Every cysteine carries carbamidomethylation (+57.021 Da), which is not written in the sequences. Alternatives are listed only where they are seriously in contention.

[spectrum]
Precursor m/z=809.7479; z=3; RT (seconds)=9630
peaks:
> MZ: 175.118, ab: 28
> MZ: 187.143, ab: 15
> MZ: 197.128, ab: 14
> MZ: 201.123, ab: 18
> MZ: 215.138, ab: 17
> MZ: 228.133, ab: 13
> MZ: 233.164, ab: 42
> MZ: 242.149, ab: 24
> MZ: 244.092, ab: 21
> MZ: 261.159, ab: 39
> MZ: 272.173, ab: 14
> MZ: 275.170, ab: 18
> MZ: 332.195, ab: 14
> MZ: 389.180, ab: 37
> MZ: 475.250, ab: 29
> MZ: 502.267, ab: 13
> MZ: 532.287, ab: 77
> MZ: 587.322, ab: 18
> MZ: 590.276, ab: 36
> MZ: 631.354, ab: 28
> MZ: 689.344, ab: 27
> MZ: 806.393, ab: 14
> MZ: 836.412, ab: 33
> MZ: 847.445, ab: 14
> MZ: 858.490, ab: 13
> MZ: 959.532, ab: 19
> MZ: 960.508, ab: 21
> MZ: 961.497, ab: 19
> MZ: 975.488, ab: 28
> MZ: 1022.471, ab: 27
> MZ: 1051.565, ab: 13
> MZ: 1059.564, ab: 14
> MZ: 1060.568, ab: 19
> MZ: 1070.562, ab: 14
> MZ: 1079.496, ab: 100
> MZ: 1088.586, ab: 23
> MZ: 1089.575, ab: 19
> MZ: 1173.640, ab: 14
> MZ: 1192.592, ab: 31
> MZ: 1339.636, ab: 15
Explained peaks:
275.170 → y3
475.250 → y5
590.276 → y6
689.344 → y7
836.412 → y8
1022.471 → y10
1079.496 → y11
1192.592 → y12
1339.636 → y13
215.138 → b2
587.322 → b5
847.445 → b7
975.488 → b8
1088.586 → b9
201.123 → y2-NH3
197.128 → b2-H2O
1070.562 → b9-H2O
187.143 → a2
228.133 → internal IGG
233.164 → internal LF-CO
242.149 → internal LQ
244.092 → internal GGE
261.159 → internal LF
389.180 → internal PYQ
502.267 → internal PYQL
Best candidate: LTLQMPYQLFIGGEFVDAEGAK
Conf.: confident, 99%
Could also be: none
Modifications: none | Chemical formula: C112H171N25O33S | Monoisotopic mass: 2426.2192 Da | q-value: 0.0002 | Protein: Cytosolic 10-formyltetrahydrofolate dehydrogenase (Aldh1l1, Q8R0Y6) | Taxon: Mus musculus | Measured neutral mass: 2426.222 Da

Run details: Species: Mus musculus. The study asks how loss of the adaptor protein GRB2 in microglia affects brain development and cerebrospinal fluid homeostasis. Whole brains from control (Grb2 fl/fl) mice and hydrocephalic mice with microglia-specific Grb2 deletion (Cx3cr1-Cre Grb2 fl/fl) were compared by label-free proteomics. Conditions of this sample: material: whole brain; genotype: wild type (Grb2 fl/fl control). The protein sample was treated with trypsin for digestion. MS instrument: Q Exactive Plus | fragmentation: HCD.